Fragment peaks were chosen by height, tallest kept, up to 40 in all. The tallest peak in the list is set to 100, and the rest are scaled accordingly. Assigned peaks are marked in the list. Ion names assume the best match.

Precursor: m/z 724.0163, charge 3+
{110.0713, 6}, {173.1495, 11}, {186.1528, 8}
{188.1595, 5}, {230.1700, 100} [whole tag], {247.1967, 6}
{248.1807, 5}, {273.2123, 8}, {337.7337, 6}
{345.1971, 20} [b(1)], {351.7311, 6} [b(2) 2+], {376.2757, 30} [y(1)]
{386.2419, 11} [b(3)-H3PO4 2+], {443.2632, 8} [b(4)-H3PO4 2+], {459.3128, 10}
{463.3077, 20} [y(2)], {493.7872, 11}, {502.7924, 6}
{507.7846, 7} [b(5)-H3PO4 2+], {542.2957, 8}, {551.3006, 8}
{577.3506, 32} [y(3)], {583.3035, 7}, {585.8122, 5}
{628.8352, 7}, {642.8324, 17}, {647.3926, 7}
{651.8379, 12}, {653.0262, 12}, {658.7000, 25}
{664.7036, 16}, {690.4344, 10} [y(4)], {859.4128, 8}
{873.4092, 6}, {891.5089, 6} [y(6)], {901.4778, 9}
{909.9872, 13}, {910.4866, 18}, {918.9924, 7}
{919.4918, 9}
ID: [TMT6plex]-DK[TMT6plex]S[Phospho]NES[Phospho]SNINSK[TMT6plex]
How sure: about even
Other contenders: [TMT6plex]-DK[TMT6plex]S[Phospho]NESS[Phospho]NINSK[TMT6plex], about even
Localization is not certain.
Neutral mass: 2169.027 Da

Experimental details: organism=Plasmodium falciparum 3D7. The sample: strain: 3D7 DiCre PP7-HA:loxP; material: schizonts (saponin-lysed parasite pellet); medium: RPMI 1640 with Albumax II in human erythrocytes; extract: SMOAC phosphopeptide enrichment, basic reversed-phase fractionation; tmt channels: vehicle (DMSO) vs rapamycin-induced PP7 disruption, 5 each; fraction: fraction 4. Digestion protease: trypsin. The peptide ions were fragmented by HCD; the mass spectrometer was Orbitrap Eclipse.